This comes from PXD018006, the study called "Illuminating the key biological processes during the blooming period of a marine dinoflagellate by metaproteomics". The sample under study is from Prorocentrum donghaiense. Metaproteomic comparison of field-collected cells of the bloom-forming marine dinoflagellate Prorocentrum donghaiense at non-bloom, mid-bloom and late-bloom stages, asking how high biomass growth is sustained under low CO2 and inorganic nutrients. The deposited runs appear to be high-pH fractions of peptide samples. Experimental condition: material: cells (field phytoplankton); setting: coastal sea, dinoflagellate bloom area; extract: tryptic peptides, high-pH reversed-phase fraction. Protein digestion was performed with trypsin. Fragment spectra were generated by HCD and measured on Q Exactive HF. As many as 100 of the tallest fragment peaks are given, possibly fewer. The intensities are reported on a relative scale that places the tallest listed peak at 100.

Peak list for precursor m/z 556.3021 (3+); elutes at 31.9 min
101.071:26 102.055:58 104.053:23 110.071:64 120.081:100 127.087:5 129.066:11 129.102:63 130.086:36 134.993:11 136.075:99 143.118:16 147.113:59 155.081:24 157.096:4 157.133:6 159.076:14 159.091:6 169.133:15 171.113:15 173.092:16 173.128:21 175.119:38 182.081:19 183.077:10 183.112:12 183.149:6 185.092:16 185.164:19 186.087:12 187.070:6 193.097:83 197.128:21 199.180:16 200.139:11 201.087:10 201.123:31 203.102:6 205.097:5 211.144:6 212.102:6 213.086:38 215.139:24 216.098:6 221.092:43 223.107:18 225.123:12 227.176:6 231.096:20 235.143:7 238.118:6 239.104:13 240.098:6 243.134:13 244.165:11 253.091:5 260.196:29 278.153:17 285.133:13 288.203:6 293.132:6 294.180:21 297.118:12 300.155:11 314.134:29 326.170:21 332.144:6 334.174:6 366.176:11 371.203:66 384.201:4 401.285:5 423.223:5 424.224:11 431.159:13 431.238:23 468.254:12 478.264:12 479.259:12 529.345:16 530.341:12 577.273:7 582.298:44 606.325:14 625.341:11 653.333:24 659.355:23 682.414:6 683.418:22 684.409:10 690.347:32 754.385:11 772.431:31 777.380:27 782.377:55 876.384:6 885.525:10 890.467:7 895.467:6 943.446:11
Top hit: RVDPNAEIIEVHFK, probability 99%
Molecular formula: C75H119N21O22
Theoretical neutral mass: 1665.8839 Da
Mass error: +0.4 ppm
Cleavages seen: 10 of 13
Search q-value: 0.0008
Neutral mass: 1665.884 Da
Interpreted peaks:
147.113 → y1
294.180 → y2
431.238 → y3
659.355 → y5
772.431 → y6
885.525 → y7
371.203 → b3
468.254 → b4
582.298 → b5
653.333 → b6
782.377 → b7
895.467 → b8
129.102 → y1-H2O
130.086 → y1-NH3
120.081 → b2-NH3^2+
625.341 → a6
754.385 → a7
366.176 → int EVH
384.201 → int VHF
479.259 → int IEVH
102.055 → imm E
110.071 → imm H